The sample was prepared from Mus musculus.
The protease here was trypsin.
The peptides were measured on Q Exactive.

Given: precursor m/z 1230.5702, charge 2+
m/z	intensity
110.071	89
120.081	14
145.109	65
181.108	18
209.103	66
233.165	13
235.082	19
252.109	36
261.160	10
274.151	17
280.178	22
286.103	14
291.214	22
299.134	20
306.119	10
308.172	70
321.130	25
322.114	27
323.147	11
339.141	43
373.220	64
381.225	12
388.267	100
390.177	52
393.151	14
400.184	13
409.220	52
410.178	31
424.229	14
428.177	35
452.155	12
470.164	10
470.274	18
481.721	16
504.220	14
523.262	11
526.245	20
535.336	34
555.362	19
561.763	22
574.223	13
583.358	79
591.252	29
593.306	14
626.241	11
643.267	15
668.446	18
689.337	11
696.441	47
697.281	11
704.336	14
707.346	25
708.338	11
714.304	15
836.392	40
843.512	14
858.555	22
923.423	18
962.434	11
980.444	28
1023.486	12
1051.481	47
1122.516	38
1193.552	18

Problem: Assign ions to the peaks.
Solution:
imm. H: 110.071
b_1: 308.172
whole tag: 145.109
y_3: 390.177
b_2: 409.220
b_9: 1051.481
internal SNH: 339.141
b_6: 836.392
b_10: 1122.516
internal PSNE: 428.177
internal SNHA: 410.178
y_5: 591.252
b_8: 980.444
b_5: 707.346
internal SNH-H2O: 321.130
a_1: 280.178
internal PSN: 299.134
b_11: 1193.552
b_7: 923.423
b_4: 593.306
y_4: 504.220
imm. F: 120.081
y_6: 704.336
internal TPSN: 400.184
y_5-NH3: 574.223
a_2: 381.225
a_9: 1023.486
b_5-H2O: 689.337
internal NHA: 323.147
b_8-H2O: 962.434

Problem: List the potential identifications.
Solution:
* [iTRAQ4plex]-YTPSNESGAAASESLFISNHAY (0.99)

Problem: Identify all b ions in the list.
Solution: b1, b2, b4, b5, b6, b7, b8, b9, b10 and b11.

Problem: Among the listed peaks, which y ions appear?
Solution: y3, y4, y5 and y6.

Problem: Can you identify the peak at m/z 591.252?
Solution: m/z 591.252 corresponds to y_5, i.e. the last 5 residues (SNHAY), charge 1+.